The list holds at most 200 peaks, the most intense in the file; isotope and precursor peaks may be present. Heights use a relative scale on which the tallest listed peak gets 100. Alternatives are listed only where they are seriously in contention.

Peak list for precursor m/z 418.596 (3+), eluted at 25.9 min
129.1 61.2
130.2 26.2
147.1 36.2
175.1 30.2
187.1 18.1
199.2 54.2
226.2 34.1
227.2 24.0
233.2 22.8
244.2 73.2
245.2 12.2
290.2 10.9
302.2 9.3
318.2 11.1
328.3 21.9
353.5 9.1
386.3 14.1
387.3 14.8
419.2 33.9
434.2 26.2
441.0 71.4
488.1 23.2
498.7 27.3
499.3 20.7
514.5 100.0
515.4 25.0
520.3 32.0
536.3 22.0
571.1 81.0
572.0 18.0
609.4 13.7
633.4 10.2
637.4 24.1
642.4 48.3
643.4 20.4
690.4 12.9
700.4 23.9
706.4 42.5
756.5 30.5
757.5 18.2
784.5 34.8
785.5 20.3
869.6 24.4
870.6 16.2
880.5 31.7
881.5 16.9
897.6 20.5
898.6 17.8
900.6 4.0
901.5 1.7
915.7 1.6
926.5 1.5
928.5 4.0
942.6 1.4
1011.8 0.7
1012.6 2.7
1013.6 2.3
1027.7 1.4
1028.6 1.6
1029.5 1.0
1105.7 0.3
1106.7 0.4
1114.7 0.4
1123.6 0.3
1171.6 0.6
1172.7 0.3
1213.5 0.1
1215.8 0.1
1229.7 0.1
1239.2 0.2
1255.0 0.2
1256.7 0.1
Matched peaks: y1 +K at 147.1 | y3^2 +LL at 187.1 | y4^2 +N at 244.2 | y7 +YIH at 900.6 | y8 +K at 1028.6 | y8^2 at 514.5 | b2 +KP at 226.2 | y1-H2O at 129.1 | b4-H2O at 499.3 | y7 isotope at 901.5 | y8 isotope at 1029.5
Assignment: KPKYIHNLLK (confidence 0.80)
Precursor neutral mass: 1252.766 Da

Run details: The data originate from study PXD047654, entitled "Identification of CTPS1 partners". Material from Homo sapiens was analysed. The study asks which proteins associate with the CTP synthetase CTPS1. GFP-tagged CTPS1 or GFP alone was stably expressed in CTPS1-knockout HEK293T cells and pulled down with anti-GFP beads for interactor identification by LC-MS/MS, with four independent samples per bait. Conditions of this sample: strain: HEK293T; material: cells; extract: GFP-Trap immunoprecipitate, on-bead tryptic digest. Digestion of the proteins employed trypsin. Instrument: Orbitrap Fusion (fragmentation by HCD). The fragment scans are low resolution (about ±0.5 m/z).